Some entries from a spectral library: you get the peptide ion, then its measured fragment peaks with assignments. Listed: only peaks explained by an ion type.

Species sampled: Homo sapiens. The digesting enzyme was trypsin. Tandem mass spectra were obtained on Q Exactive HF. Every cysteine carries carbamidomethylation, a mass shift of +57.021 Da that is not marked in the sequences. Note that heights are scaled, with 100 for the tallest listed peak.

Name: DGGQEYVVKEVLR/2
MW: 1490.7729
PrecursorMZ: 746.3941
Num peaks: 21
136.076 7 imm Y
173.055 12 b2
175.119 46 y1
186.087 15 GQ internal
230.076 9 b3
243.108 9 GGQ internal
288.201 8 y2
358.137 29 b4
387.271 9 y3
469.168 11 b5-H2O
470.149 9 b5-NH3
487.174 11 b5
516.312 27 y4
623.350 11 y10-NH3 2+
644.410 59 y5
688.879 30 y12 2+
737.878 13 precursor-NH3 2+
743.478 85 y6
842.545 100 y7
1005.610 86 y8
1134.647 63 y9
Assignment confidence: 99%

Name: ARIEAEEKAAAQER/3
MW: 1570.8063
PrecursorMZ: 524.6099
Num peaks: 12
101.071 15 imm Q
102.055 19 imm E
175.119 41 y1
432.221 12 y3
490.761 20 b9-H2O 2+
499.767 9 b9 2+
503.255 40 y4
574.294 59 y5
645.330 100 y6
670.352 53 b6
771.394 20 a7
799.392 54 b7
Assignment confidence: 99%

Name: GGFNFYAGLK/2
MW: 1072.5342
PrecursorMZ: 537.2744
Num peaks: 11
120.081 100 imm F
129.103 11 y1-H2O
136.075 5 imm Y
147.113 10 y1
262.118 10 b3
317.217 9 y3
359.133 5 b4-NH3
388.252 21 y4
551.319 20 y5
698.384 10 y6
812.427 10 y7
Assignment confidence: 99%